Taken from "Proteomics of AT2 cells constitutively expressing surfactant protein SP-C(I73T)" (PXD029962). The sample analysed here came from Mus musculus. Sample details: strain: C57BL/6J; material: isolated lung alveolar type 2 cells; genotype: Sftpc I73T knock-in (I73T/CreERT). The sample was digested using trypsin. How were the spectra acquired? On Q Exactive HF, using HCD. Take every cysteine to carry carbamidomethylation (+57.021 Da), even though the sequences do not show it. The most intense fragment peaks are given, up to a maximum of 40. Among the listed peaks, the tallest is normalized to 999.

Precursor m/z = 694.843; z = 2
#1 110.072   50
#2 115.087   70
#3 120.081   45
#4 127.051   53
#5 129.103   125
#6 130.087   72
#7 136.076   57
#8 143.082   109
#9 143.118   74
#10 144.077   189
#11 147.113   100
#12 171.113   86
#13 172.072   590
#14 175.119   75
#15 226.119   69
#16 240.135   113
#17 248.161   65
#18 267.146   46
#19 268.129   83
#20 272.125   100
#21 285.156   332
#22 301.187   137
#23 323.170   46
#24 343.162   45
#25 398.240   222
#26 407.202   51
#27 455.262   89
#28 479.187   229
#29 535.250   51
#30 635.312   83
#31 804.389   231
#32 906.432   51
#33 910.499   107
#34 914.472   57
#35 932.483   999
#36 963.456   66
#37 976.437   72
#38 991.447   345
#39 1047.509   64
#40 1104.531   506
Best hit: NGIGDPTVSAGPPGK, carrying a sodium ion in place of a proton (+21.982 Da) at an undetermined site, fairly high, 90%
From protein: Chitinase-like protein 4 (Chil4, Q91Z98)
Location: 279-293
Observed mass: 1387.671 Da
Peak identities:
- 147.113: y1
- 301.187: y3
- 398.240: y4
- 455.262: y5
- 910.499: y10
- 1047.509: y11
- 1104.531: y12
- 172.072: b2
- 285.156: b3
- 479.187: b5
- 991.447: b11
- 129.103: y1-H2O
- 130.087: y1-NH3
- 267.146: b3-H2O
- 268.129: b3-NH3
- 144.077: a2
- 963.456: a11
- 143.118: int. GI-CO
- 171.113: int. GI
- 226.119: int. AGP
- 323.170: int. AGPP